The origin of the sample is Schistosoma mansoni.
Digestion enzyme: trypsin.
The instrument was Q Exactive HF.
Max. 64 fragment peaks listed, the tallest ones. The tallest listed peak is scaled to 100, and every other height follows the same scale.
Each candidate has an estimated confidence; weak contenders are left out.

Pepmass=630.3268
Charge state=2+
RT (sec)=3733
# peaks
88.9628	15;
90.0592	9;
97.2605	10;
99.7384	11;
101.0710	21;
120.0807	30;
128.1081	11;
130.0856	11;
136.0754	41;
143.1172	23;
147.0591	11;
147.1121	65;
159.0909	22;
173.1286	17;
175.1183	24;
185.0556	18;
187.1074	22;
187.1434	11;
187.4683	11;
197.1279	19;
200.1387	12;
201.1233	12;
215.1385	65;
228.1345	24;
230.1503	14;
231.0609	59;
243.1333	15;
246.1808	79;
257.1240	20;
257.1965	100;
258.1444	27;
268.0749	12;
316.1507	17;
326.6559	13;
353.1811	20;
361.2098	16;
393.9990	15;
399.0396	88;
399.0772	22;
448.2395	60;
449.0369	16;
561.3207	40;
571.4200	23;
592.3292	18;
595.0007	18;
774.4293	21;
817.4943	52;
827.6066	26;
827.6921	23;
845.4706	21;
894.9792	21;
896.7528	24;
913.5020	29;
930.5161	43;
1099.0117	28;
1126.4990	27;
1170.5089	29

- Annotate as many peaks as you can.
  147.1121,y1
246.1808,y2
361.2098,y3
448.2395,y4
561.3207,y5
930.5161,y8
231.0609,b2
130.0856,y1-NH3
913.5020,y8-NH3
316.1507,internal LSD
101.0710,immonium Q

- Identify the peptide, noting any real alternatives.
  DDVQQLLSDVK
Probability correct: 0.99
Other possibilities: none close

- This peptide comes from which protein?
  phenylalanine--tRNA ligase (A0A5K4F604), residues 131 to 141 (shared; other genes: 1).

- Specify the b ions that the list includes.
  b2.

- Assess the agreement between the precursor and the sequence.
  The deviation from the calculated m/z of 630.3275 is -1.1 ppm.